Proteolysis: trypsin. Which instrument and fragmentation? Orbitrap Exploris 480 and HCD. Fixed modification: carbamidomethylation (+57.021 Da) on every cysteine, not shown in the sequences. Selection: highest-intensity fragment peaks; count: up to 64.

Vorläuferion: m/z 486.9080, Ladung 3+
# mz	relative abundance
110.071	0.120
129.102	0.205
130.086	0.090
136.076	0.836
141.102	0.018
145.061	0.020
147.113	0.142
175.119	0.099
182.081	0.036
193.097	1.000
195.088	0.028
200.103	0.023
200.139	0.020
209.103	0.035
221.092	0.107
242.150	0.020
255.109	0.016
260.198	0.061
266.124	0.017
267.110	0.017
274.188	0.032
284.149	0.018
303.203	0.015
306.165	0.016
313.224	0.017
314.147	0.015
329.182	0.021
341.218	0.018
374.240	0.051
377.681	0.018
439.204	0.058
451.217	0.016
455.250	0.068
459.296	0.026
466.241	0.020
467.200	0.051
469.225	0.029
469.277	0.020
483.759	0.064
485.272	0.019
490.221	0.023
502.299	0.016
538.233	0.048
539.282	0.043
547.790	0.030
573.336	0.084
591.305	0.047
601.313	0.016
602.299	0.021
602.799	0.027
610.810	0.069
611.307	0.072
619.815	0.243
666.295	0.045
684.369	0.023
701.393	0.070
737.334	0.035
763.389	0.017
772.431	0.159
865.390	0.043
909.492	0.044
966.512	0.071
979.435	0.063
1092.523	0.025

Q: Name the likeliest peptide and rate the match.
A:
1. GYGSQGHAQAQNLK - 0.99

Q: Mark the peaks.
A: 193.10 a2, 136.08 immonium Y, 619.82 y12++, 129.10 y1-H2O, 772.43 y7, 147.11 y1, 110.07 immonium H, 221.09 b2, 130.09 y1-NH3, 573.34 y5, 611.31 y12-NH3++, 966.51 y9, 701.39 y6, 610.81 y12-H2O++, 455.25 y8++, 483.76 y9++, 260.20 y2, 374.24 y3, 591.31 y11++, 909.49 y8, 209.10 int HA, 547.79 y10++, 195.09 int GH, 200.10 int AQ, 684.37 y6-NH3, 145.06 int GS, 485.27 y4-NH3, 266.12 int GHA, 502.30 y4, 314.15 int AQN

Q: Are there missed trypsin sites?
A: Count: 0.

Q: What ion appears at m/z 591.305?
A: The signal at m/z 591.305 corresponds to y11++, namely the last 11 residues (SQGHAQAQNLK), charge 2+.